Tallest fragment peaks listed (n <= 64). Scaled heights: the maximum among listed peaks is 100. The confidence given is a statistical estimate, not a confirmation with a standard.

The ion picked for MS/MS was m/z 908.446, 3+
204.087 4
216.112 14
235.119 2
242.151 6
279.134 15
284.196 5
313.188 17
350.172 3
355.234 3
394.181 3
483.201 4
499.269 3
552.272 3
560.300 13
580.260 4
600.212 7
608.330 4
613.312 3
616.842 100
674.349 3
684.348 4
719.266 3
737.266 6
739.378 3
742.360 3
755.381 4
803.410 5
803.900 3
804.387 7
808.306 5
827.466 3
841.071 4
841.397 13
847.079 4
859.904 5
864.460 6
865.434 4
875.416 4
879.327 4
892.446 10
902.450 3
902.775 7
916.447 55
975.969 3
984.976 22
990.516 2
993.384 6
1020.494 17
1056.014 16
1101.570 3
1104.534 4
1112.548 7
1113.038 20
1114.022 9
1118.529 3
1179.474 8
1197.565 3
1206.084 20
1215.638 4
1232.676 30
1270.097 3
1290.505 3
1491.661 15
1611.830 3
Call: ALQWNAAHPEEEDPQYEIASRRL (high, 90%)
Modified residues: none
Molecular formula: C119H179N35O39
Calculated monoisotopic mass: 2722.3099 Da
Source protein: Pupal cuticle protein Edg-78E (HERILL_LOCUS13172, A0A7R8V1W8)
Measured neutral mass: 2722.316 Da
Residues whose order the peaks leave open: A1-L2, P9-E10, P14-L23
Ions assigned: 235.119 is HP internal | 242.151 is LQ internal | 313.188 is b3 | 394.181 is NAAH internal | 499.269 is b4 | 600.212 is PEEED internal | 608.330 is y10-NH3++ | 613.312 is b5 | 616.842 is y10++ | 674.349 is y11++ | 684.348 is b6 | 755.381 is b7 | 803.410 is y13++ | 804.387 is y20+++ | 827.466 is y7-NH3 | 875.416 is b8-NH3 | 892.446 is b8 | 902.450 is prec-H2O+++ | 902.775 is prec-NH3+++ | 916.447 is y15++ | 975.969 is y16-H2O++ | 984.976 is y16++ | 1020.494 is y17++ | 1056.014 is y18++ | 1104.534 is y19-NH3++ | 1113.038 is y19++ | 1118.529 is b10 | 1197.565 is y20-NH3++ | 1206.084 is y20++ | 1215.638 is y10-NH3 | 1232.676 is y10 | 1270.097 is y21++ | 1491.661 is b13

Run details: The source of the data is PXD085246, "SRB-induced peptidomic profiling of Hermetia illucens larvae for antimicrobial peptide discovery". The sample was prepared from Hermetia illucens. Whole larvae collected 24 h after injection were ground in liquid nitrogen and lysed in 8 M urea with protease inhibitor, sonicated and centrifuged; peptides were collected by ultrafiltration and analysed by EASY-nLC 1200 nanoLC-MS/MS on a Q Exactive HF-X. Conditions of this sample: material: whole larvae; time: fifth-instar larvae, 24 h after challenge; treatment: untreated control; extract: 8 M urea lysate, ultrafiltration filtrate (peptides). Peptides analyzed as is, no protease digest. Setup: Q Exactive HF-X, HCD.